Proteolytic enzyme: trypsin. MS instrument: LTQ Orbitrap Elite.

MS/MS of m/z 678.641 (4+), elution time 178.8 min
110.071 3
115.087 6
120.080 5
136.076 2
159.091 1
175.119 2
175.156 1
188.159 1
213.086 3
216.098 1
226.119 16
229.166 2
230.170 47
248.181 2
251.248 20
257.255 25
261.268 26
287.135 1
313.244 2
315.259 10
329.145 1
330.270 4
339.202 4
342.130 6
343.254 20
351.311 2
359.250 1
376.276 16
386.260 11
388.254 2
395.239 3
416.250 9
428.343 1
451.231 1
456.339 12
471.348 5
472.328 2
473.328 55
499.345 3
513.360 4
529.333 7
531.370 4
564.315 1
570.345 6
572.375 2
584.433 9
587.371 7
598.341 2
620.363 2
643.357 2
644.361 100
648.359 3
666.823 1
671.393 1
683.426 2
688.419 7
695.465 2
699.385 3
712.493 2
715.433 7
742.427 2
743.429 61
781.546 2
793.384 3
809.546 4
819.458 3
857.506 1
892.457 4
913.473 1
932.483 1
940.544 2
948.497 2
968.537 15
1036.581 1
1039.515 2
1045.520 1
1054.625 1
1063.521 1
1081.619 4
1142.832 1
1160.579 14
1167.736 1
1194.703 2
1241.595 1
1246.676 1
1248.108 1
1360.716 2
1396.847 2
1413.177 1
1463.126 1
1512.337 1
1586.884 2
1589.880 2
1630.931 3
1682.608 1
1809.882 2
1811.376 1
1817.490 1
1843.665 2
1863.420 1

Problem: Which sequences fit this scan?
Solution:
1. [+229.1629]-WLDVPQLIK[+229.1629]PDEMTNPK[+229.1629] [99%]

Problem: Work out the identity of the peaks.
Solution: 376.276 y1 +K[+229.1629], 473.328 y2 +P, 587.371 y3 +N, 688.419 y4 +T, 819.458 y5 +M, 948.497 y6 +E, 1063.521 y7 +D, 1160.579 y8 +P, 1630.931 y10 +IK[+229.1629], 416.250 b1 +[+229.1629]-W, 529.333 b2 +L, 644.361 b3 +D, 743.429 b4 +V, 968.537 b6 +PQ, 1081.619 b7 +L, 1194.703 b8 +I, 359.250 y1-NH3, 570.345 y3-NH3, 671.393 y4-NH3, 1045.520 y7-H2O, 388.254 a1, 715.433 a4, 940.544 a6, 213.086 int. PD, 216.098 int. TN, 226.119 int. PQ, 339.202 int. PQL, 342.130 int. PDE, 471.348 int. IK[+229.1629], 584.433 int. LIK[+229.1629], 683.426 int. IK[+229.1629]PD, 699.385 int. K[+229.1629]PDE, 712.493 int. QLIK[+229.1629], 809.546 int. PQLIK[+229.1629], 159.091 imm W, 230.170 cleaved tag

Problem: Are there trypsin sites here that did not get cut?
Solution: Missed sites: 0.